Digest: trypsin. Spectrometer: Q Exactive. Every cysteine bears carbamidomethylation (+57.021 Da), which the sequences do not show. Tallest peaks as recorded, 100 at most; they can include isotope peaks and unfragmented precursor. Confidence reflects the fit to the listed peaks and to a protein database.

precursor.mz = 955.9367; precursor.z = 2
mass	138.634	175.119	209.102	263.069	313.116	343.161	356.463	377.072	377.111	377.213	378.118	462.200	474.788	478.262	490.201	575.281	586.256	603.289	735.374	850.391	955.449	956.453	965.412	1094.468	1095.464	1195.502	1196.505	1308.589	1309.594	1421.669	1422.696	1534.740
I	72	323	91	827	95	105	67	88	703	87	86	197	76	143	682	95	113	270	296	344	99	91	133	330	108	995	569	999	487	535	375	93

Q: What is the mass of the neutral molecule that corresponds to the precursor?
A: Mass (neutral) 1909.859 Da, computed as (m/z − 1.00728) × 2.

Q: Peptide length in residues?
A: Length: 16 residues.

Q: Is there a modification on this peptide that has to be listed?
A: Yes - oxidation on M1.

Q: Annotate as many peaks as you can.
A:
ion	m/z
y1	175.12
y3	377.21
y4	478.26
y6	735.37
y7	850.39
y8	965.41
y9	1094.47
y10	1195.50
y11	1308.59
y12	1421.67
y13	1534.74
b2	263.07
b3	377.11
b4	490.20
b5	603.29
b3-CH4SO	313.12
b5-NH3	586.26
a4	462.20
a5	575.28
int(DNL)	343.16
y9+i	1095.46
y10+i	1196.51
y11+i	1309.59

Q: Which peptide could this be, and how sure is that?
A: M[Oxidation]DNLLLTEDDQETTTR
Estimated probability: 0.99

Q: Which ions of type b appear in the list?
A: b2, b3, b4 and b5.

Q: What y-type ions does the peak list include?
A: y1, y3, y4, y6, y7, y8, y9, y10, y11, y12 and y13.

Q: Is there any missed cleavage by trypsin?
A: None were missed.